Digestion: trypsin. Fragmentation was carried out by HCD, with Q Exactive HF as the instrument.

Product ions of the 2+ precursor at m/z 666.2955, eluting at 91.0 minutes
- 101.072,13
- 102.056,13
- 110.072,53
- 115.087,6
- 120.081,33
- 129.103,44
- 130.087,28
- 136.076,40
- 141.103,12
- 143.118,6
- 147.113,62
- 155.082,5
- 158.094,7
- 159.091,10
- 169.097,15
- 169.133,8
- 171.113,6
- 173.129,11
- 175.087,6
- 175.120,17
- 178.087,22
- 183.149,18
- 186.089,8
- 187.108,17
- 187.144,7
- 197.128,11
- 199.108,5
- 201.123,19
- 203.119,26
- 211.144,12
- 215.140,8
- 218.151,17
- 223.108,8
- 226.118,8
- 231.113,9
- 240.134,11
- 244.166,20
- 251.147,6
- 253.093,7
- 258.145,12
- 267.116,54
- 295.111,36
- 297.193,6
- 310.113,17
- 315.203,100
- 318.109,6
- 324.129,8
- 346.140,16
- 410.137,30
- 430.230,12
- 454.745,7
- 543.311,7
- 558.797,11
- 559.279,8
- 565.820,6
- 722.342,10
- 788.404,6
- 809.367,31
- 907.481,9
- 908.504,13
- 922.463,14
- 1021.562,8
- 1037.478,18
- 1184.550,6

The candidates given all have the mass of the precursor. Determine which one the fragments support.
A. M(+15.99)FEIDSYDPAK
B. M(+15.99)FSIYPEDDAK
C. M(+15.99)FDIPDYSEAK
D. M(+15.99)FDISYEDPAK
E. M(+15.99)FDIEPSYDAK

(D)

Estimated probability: 99%
What each peak is:
* 102.056 = imm(E)
* 120.081 = imm(F)
* 129.103 = y1-18
* 130.087 = y1-17
* 136.076 = imm(Y)
* 141.103 = int PA-28
* 147.113 = y1
* 169.097 = int PA
* 201.123 = y2-17
* 218.151 = y2
* 231.113 = b2-64
* 267.116 = a2
* 295.111 = b2
* 297.193 = y3-18
* 315.203 = y3
* 346.140 = b3-64
* 410.137 = b3
* 430.230 = y4
* 559.279 = y5
* 722.342 = y6
* 809.367 = y7
* 922.463 = y8
* 1037.478 = y9
* 1184.550 = y10